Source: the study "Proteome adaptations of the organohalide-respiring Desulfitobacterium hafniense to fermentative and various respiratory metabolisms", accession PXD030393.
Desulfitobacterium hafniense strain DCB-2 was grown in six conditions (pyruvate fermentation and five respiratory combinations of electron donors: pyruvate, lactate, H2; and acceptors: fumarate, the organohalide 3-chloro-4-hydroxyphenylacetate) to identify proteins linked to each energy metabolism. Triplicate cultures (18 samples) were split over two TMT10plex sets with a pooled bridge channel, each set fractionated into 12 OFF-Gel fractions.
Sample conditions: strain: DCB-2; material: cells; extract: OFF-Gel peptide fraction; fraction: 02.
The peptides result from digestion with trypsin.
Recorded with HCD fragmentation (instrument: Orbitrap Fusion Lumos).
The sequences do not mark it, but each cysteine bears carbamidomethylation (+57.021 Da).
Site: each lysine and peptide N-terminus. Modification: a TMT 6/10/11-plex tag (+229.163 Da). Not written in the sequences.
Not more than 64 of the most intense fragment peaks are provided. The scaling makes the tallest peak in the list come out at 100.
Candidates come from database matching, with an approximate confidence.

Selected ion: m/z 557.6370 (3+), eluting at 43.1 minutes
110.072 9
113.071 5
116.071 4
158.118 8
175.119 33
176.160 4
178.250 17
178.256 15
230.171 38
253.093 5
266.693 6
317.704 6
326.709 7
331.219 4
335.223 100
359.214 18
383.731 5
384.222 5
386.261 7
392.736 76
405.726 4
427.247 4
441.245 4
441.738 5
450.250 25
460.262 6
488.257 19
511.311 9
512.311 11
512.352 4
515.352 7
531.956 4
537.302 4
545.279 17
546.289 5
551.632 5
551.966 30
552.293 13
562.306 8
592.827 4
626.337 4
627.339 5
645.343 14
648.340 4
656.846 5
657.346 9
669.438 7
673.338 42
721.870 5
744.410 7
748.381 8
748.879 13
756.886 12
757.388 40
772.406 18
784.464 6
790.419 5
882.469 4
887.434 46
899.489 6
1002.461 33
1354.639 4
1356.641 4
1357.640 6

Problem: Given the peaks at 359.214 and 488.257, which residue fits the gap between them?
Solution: Difference 129.043, in line with glutamate (E) (residue mass 129.043).

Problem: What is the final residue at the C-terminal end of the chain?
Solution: That is arginine (R).

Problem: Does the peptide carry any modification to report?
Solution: Affirmative: deamidation on N6.

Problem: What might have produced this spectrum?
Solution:
1) EEGQVN(deam)DHKR 99%

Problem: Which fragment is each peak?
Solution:
y3^2+	335.223
y4^2+	392.736
b6	887.434
b4	673.338
cleaved tag	230.171
y1	175.119
b7	1002.461
y5^2+	450.250
b2	488.257
b5	772.406
b1	359.214
b3	545.279
a4	645.343
immonium H	110.072
a5	744.410
y2-NH3	515.352
y3	669.438
y3-NH3^2+	326.709
a2	460.262
y2^2+	266.693
y5	899.489
y4	784.464
y9^2+	656.846
int. DH	253.093
y4-NH3^2+	384.222
y5-NH3^2+	441.738
precursor-H2O^3+	551.632
y4-H2O^2+	383.731
y5-NH3	882.469
y5-H2O^2+	441.245
a1	331.219

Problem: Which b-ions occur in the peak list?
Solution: b1, b2, b3, b4, b5, b6 and b7.

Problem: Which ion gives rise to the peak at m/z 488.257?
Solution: The peak at m/z 488.257 belongs to b2, i.e. the first 2 residues (EE), charge 1+.

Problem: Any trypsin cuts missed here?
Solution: Count: 1. Location: after K9.